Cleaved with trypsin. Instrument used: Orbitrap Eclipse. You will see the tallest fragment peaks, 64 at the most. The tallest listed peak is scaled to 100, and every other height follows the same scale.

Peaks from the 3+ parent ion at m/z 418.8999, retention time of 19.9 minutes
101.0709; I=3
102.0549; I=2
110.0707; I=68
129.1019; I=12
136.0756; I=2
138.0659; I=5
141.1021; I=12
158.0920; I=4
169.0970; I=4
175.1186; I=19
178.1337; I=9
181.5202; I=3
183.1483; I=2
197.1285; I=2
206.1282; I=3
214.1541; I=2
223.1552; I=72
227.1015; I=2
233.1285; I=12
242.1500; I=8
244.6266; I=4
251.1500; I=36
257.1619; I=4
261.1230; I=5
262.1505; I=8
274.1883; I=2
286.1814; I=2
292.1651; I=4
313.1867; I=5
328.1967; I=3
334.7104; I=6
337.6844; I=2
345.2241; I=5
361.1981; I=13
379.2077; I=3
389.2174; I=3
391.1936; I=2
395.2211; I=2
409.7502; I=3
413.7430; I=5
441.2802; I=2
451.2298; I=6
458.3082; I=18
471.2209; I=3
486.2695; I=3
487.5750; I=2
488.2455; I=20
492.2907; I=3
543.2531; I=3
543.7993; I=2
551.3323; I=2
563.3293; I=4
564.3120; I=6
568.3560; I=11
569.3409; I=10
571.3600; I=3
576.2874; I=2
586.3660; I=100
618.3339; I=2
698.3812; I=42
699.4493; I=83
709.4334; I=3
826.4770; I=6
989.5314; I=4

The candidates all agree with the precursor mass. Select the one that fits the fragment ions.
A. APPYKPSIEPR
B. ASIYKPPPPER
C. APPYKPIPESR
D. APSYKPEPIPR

C, peptide APPYKPIPESR. Matching b and y ions: 7 for A, 2 for B, 11 for C and 3 for D.

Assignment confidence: very high, 99%
Ions assigned:
  698.3812 y6
  488.2455 y4
  175.1186 y1
  141.1021 a2
  262.1505 y2
  826.4770 y7
  413.7430 y7²⁺
  292.1651 y5-H2O²⁺
  244.6266 y4²⁺
  169.0970 b2
  158.0920 y1-NH3
  989.5314 y8
  486.2695 y8-H2O²⁺
  389.2174 internal-PYK
  471.2209 y4-NH3
  543.7993 y9²⁺
  391.1936 y3
  395.2211 y10³⁺
  136.0756 immonium Y
  102.0549 immonium E
Apparently also in the isolation window: HIQLAVR/2 at m/z 418.76, with b2 251.1500, y2 274.1883, y3 345.2241, b3 379.2077, y4 458.3082, b4 492.2907, b5 563.3293, y5 586.3660, y6 699.4493